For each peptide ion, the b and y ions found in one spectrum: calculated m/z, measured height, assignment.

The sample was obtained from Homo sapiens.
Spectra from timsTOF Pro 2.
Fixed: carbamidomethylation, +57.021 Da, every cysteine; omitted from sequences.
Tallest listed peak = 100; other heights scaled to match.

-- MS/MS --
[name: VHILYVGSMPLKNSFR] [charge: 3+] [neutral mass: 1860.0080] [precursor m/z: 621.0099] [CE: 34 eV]
237.135; 19 b2
322.187; 12 y2
350.219; 45 b3
382.724; 67 y6(2+)
431.251; 100 y7(2+)
496.771; 24 y8(2+)
523.262; 22 y4
618.332; 26 y11(2+)
626.366; 33 b5
651.357; 37 y5
725.434; 22 b6
756.406; 10 y13(2+)
764.441; 20 y6
770.421; 27 b14(2+)
782.456; 11 b7
861.494; 49 y7
869.488; 38 b8
992.535; 10 y8
1136.588; 50 y10
1235.656; 11 y11

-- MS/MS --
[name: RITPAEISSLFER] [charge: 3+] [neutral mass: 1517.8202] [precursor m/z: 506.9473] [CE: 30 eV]
371.240; 45 b3
451.230; 73 y3
539.330; 36 b5
564.314; 47 y4
651.346; 12 y5
668.373; 100 b6
738.378; 61 y6
781.457; 16 b7
851.462; 48 y7
955.521; 14 b9

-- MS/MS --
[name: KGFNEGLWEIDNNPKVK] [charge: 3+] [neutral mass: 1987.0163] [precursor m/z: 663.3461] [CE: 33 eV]
246.181; 29 y2
333.192; 35 b3
374.276; 38 y3
407.725; 24 y7(2+)
447.235; 23 b4
464.267; 8 y8(2+)
466.735; 66 b8(2+)
471.329; 29 y4
531.256; 20 b9(2+)
576.278; 12 b5
585.372; 85 y5
621.828; 54 y10(2+)
633.299; 16 b6
699.415; 14 y6
746.383; 100 b7
814.442; 59 y7
828.423; 29 y14(2+)
921.463; 44 b16(2+)
927.526; 30 y8
932.462; 38 b8
1056.568; 22 y9
1061.505; 46 b9
1242.648; 6 y10
1289.616; 7 b11
1355.732; 13 y11

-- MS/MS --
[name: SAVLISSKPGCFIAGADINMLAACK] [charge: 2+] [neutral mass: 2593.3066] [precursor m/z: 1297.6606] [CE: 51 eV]
371.229; 62 b4
449.218; 83 y4
484.313; 70 b5
571.345; 63 b6
786.472; 42 b8
807.385; 20 y7
1035.496; 100 y9
1234.592; 43 y12

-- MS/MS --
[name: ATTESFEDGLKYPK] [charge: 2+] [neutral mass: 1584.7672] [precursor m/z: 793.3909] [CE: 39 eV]
274.140; 100 b3
403.182; 42 b4
407.229; 26 y3
535.324; 35 y4
705.429; 60 y6
766.325; 26 b7
820.456; 14 y7
949.499; 62 y8
1096.567; 14 y9
1183.599; 13 y10
1312.642; 34 y11
1342.616; 87 b12
1413.690; 29 y12

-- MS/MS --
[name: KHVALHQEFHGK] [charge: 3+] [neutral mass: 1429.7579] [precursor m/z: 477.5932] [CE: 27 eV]
365.230; 60 b3
441.714; 52 y7(2+)
488.262; 40 y4
498.257; 100 y8(2+)
549.351; 100 b5
617.304; 50 y5
651.839; 58 y11(2+)
686.410; 20 b6
882.422; 52 y7
995.506; 72 y8
1066.543; 20 y9

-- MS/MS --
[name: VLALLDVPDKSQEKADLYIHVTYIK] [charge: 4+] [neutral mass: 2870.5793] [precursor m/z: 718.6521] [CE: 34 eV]
213.160; 74 b2
284.197; 51 b3
380.721; 50 y6(2+)
397.281; 26 b4
423.260; 21 y3
510.365; 54 b5
518.795; 43 y8(2+)
524.308; 33 y4
575.337; 10 y9(2+)
623.376; 40 y5
625.392; 47 b6
668.369; 9 y11(2+)
732.417; 51 y12(2+)
760.435; 21 y6
861.967; 48 b16(2+)
873.519; 41 y7
968.531; 19 y16(2+)
1026.044; 46 y17(2+)
1036.583; 9 y8
1074.570; 100 y18(2+)
1125.112; 36 b20(2+)
1181.618; 35 y20(2+)
1238.160; 22 y21(2+)
1264.694; 91 y10
1335.731; 21 y11

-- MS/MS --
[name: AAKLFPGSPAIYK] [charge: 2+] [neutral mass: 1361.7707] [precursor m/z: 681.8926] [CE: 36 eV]
310.176; 14 y2
384.261; 100 b4
531.329; 80 b5
591.350; 47 y5
735.404; 35 y7
832.456; 29 y8
979.525; 75 y9

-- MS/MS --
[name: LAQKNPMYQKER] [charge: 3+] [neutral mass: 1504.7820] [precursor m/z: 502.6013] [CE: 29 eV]
362.193; 32 y5(2+)
432.257; 89 y3
476.239; 100 y7(2+)
533.261; 32 y8(2+)
555.325; 32 b5
560.315; 77 y4
597.308; 37 y9(2+)
601.821; 13 b10(2+)
652.378; 57 b6
661.338; 15 y10(2+)
723.378; 15 y5
854.419; 13 y6
951.472; 58 y7
1065.515; 15 y8
1193.609; 13 y9

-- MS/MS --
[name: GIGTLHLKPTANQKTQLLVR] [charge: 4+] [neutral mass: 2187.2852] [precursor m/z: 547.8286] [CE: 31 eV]
387.271; 47 y3
493.311; 16 y8(2+)
500.355; 100 y4
628.414; 71 y5
684.902; 78 y12(2+)
729.462; 90 y6
730.423; 13 b14(2+)
857.557; 13 y7
1331.743; 57 b13
1368.796; 14 y12

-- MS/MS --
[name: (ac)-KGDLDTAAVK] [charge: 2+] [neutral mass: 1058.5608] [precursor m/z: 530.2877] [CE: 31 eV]
228.134; 68 b2
343.161; 10 b3
388.255; 35 y4
489.303; 10 y5
571.272; 37 b5
604.330; 23 y6
743.357; 31 b7
832.441; 44 y8
889.463; 100 y9